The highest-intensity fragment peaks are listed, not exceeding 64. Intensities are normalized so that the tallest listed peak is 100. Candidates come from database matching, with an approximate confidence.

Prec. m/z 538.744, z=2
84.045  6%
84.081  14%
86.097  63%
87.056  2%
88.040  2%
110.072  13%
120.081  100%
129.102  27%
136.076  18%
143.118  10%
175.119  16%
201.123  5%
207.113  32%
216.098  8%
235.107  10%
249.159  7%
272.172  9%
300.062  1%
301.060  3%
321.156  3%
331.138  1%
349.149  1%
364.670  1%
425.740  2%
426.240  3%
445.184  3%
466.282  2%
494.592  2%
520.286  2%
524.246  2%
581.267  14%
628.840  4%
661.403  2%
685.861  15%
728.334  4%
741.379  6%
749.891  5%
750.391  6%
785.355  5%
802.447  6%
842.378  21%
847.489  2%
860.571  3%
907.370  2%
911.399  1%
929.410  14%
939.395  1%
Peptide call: FSGGFGARDY
Match confidence: 0.99
PTMs: none; Formula: C49H65N13O15; Monoisotopic mass: 1075.4723 Da; Cleavages seen: 6 of 9; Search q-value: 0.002; Neutral mass: 1075.473 Da
Annotation: 88.040 is Imm-D | 120.081 is Imm-F | 136.076 is Imm-Y | 207.113 is a2+ | 235.107 is b2+ | 321.156 is a4+ | 331.138 is b4-H2O+ | 349.149 is b4+ | 364.670 is y6++ | 524.246 is y4+ | 581.267 is y5+ | 728.334 is y6+ | 785.355 is y7+ | 842.378 is y8+ | 911.399 is y9-H2O+ | 929.410 is y9+

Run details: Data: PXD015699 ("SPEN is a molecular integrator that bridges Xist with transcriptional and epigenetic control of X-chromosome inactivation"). The analysed material came from Mus musculus. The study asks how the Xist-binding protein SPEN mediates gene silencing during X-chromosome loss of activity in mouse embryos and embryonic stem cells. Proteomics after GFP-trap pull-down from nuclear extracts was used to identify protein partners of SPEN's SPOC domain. Sample details: material: nuclear extract; extract: GFP-trap immunoprecipitate. Proteolysis: trypsin. Spectra were recorded on Q Exactive HF-X using HCD fragmentation.